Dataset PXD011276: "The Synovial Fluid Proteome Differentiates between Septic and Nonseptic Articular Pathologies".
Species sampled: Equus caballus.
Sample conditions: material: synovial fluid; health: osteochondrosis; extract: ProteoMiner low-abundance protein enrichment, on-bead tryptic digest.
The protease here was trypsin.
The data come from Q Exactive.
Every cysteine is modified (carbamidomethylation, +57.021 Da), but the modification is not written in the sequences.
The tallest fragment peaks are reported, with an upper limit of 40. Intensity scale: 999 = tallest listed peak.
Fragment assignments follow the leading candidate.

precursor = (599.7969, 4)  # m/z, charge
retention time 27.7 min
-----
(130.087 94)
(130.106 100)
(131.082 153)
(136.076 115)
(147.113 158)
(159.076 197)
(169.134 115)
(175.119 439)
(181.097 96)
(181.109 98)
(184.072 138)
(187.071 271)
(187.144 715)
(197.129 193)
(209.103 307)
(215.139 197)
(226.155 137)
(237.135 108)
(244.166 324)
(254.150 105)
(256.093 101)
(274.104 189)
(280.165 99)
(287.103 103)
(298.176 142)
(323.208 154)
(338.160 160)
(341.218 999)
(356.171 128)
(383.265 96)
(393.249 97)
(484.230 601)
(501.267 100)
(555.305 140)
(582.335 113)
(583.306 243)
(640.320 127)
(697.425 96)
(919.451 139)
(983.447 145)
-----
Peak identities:
- 147.113: y1
- 244.166: y2
- 341.218: y3
- 697.425: y6
- 209.103: b2
- 356.171: b3
- 484.230: b5
- 640.320: b7
- 130.087: y1-NH3
- 226.155: y2-H2O
- 323.208: y3-H2O
- 338.160: b3-H2O
- 181.109: a2
- 131.082: internal SA-CO
- 159.076: internal SA
- 187.071: internal GE
- 237.135: internal HV
- 256.093: internal SGE-H2O
- 274.104: internal SGE
Peptide: HAFAGVGSGESASGEAFHVEKPPK
Posterior probability: 0.90
PTMs: none; Molecular formula: C106H158N30O34; Precursor mass error: +1.2 ppm; Intensity explained: 55%; Bond coverage: 8 of 23; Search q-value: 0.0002; Source protein: Alpha-2-HS-glycoprotein (AHSG, A0A5F5Q0V8); Measured neutral mass: 2395.158 Da; Order not shown by the fragments: H1-A2, A4-G5, V6-G7, S8-H18, V19-K21